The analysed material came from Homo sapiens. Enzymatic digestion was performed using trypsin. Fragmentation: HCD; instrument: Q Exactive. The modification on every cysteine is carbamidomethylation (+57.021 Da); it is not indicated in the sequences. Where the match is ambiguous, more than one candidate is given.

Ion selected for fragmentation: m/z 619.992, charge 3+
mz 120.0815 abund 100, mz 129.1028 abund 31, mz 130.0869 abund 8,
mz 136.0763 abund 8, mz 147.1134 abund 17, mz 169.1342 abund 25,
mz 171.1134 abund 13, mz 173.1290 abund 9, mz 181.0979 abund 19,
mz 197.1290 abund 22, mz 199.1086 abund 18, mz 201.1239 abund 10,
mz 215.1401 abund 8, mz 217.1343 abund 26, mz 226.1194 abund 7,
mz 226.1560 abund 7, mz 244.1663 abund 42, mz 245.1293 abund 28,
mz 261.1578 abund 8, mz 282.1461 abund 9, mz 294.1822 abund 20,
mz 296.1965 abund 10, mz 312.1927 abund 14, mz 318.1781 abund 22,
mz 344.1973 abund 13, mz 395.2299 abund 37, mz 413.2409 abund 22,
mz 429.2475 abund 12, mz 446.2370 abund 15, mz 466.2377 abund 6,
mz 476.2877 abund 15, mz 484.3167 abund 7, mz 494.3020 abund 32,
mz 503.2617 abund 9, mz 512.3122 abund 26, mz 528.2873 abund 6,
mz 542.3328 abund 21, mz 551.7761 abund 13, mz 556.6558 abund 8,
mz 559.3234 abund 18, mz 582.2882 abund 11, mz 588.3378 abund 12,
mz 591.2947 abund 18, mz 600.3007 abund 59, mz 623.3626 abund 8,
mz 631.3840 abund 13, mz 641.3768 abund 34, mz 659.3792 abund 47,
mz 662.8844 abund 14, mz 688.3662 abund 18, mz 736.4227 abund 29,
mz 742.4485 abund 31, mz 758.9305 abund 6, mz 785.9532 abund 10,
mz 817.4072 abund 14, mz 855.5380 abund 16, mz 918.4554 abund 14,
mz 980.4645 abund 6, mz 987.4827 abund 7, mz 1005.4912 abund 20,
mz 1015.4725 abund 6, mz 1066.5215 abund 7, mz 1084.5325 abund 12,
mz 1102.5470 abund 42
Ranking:
  PTLTVFPPSTEELQGNK - 99%
Mods: none
Elemental formula: C83H132N20O28
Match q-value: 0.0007
Neutral mass: 1856.954 Da
Residues whose order the peaks leave open: P1-T2
Ion assignments:
mz 120.0815 abund 100 (imm(F)), mz 129.1028 abund 31 (y1-18), mz 130.0869 abund 8 (y1-17),
mz 136.0763 abund 8 (none), mz 147.1134 abund 17 (y1), mz 169.1342 abund 25 (none),
mz 171.1134 abund 13 (a2), mz 173.1290 abund 9 (internal-TV-28), mz 181.0979 abund 19 (b2-18),
mz 197.1290 abund 22 (internal-TL-18), mz 199.1086 abund 18 (b2), mz 201.1239 abund 10 (internal-TV),
mz 215.1401 abund 8 (internal-TL), mz 217.1343 abund 26 (internal-FP-28), mz 226.1194 abund 7 (none),
mz 226.1560 abund 7 (none), mz 244.1663 abund 42 (none), mz 245.1293 abund 28 (internal-FP),
mz 261.1578 abund 8 (y2), mz 282.1461 abund 9 (internal-PPS), mz 294.1822 abund 20 (b3-18),
mz 296.1965 abund 10 (none), mz 312.1927 abund 14 (b3), mz 318.1781 abund 22 (y3),
mz 344.1973 abund 13 (internal-VFP), mz 395.2299 abund 37 (b4-18), mz 413.2409 abund 22 (b4),
mz 429.2475 abund 12 (none), mz 446.2370 abund 15 (y4), mz 466.2377 abund 6 (none),
mz 476.2877 abund 15 (none), mz 484.3167 abund 7 (a5), mz 494.3020 abund 32 (b5-18),
mz 503.2617 abund 9 (none), mz 512.3122 abund 26 (b5), mz 528.2873 abund 6 (none),
mz 542.3328 abund 21 (none), mz 551.7761 abund 13 (y10^2), mz 556.6558 abund 8 (none),
mz 559.3234 abund 18 (y5), mz 582.2882 abund 11 (none), mz 588.3378 abund 12 (none),
mz 591.2947 abund 18 (y11-18^2), mz 600.3007 abund 59 (y11^2), mz 623.3626 abund 8 (none),
mz 631.3840 abund 13 (a6), mz 641.3768 abund 34 (none), mz 659.3792 abund 47 (b6),
mz 662.8844 abund 14 (none), mz 688.3662 abund 18 (y6), mz 736.4227 abund 29 (none),
mz 742.4485 abund 31 (none), mz 758.9305 abund 6 (none), mz 785.9532 abund 10 (none),
mz 817.4072 abund 14 (y7), mz 855.5380 abund 16 (none), mz 918.4554 abund 14 (y8),
mz 980.4645 abund 6 (none), mz 987.4827 abund 7 (y9-18), mz 1005.4912 abund 20 (y9),
mz 1015.4725 abund 6 (none), mz 1066.5215 abund 7 (none), mz 1084.5325 abund 12 (y10-18),
mz 1102.5470 abund 42 (y10)